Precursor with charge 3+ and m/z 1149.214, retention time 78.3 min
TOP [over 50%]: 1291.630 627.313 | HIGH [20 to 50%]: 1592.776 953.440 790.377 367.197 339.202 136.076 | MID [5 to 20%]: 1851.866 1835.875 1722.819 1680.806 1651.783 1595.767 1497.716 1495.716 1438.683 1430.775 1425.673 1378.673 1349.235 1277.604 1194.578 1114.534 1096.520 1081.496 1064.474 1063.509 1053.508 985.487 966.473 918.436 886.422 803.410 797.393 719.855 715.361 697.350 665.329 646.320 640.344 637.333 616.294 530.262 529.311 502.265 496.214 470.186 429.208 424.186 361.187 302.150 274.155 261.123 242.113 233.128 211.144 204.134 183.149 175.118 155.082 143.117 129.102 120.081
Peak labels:
- y2 +GK, 204.134
- y3 +Y, 367.197
- y4 +Y, 530.262
- y5 +P, 627.313
- y6 +Y, 790.377
- y7 +Y, 953.440
- y8 +Q, 1081.496
- y9 +L, 1194.578
- y10 +P, 1291.630
- y10^2, 646.320
- y11^2 +F, 719.855
- y12 +G, 1495.716
- y13 +P, 1592.776
- y16 +GN[Deamidated]S, 1851.866
- b5, 616.294
- b6 +V, 715.361
- b8 +GN, 886.422
- b9 +V, 985.487
- b10 +E, 1114.534
- b11 +Y, 1277.604
- b15, 1651.783
- y1-H2O, 129.102
- y8-NH3, 1064.474
- b4-H2O, 470.186
- b6-H2O, 697.350
- b10-H2O, 1096.520
- internal-PG, 155.082
- internal-PL-CO, 183.149
- internal-PL, 211.144
- internal-YP-CO, 233.128
- internal-SPG, 242.113
- internal-YP, 261.123
- internal-PGF, 302.150
- internal-PLQ, 339.202
- internal-YYP, 424.186
- internal-PLQY, 502.265
- internal-PGFPLQ, 640.344
- internal-PLQYY, 665.329
- imm. F, 120.081
- imm. Y, 136.076
Sequence: EDKDKVGNVEYFGLGN[Deamidated]SPGFPLQYYPYYGK
Probability correct: 98%
Other possibilities: n/a
Modifications: deamidation on N16; Calculated monoisotopic mass: 3444.6190 Da; Intensity explained: 78%; Bonds covered: 20 of 29; Protein match: Sodium/potassium-transporting ATPase subunit beta-1 (ATP1B1, P05026); Organism: Homo sapiens

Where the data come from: Source species: Homo sapiens. Sample conditions: clinical group: histologically normal; time: adult; material: frontal cortex; extract: basic reversed-phase peptide fractionation; method: basic reversed-phase fractionation, LTQ Orbitrap Elite; fraction: 06. Acquired with HCD fragmentation.